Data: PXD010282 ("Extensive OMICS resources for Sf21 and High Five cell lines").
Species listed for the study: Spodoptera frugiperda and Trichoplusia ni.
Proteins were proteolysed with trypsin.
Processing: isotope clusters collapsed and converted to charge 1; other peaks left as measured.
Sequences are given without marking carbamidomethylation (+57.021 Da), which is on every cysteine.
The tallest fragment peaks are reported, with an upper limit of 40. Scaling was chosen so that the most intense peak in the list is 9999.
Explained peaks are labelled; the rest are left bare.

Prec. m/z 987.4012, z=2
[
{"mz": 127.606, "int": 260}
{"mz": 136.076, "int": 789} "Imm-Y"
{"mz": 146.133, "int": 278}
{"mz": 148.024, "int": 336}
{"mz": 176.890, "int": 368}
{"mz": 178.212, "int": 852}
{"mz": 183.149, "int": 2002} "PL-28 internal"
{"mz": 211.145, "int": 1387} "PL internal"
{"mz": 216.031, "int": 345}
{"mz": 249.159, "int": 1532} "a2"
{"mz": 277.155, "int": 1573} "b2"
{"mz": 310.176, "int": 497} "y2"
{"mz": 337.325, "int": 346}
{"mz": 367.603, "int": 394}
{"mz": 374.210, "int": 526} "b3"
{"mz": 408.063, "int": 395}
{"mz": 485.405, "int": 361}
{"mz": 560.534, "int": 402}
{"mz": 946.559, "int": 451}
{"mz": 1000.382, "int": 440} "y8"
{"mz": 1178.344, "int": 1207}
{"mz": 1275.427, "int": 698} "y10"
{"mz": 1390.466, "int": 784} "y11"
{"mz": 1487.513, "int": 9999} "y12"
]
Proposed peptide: IYPLPDCDSDEDEDYK
Certainty: high, 90%
Other contenders: none
Modified residues: only the fixed ones | Formula: C84H120N18O35S | Monoisotopic mass: 1972.7884 Da | Precursor mass error: -0.3 ppm | Intensity explained: 77% | Cleavages seen: 7 of 15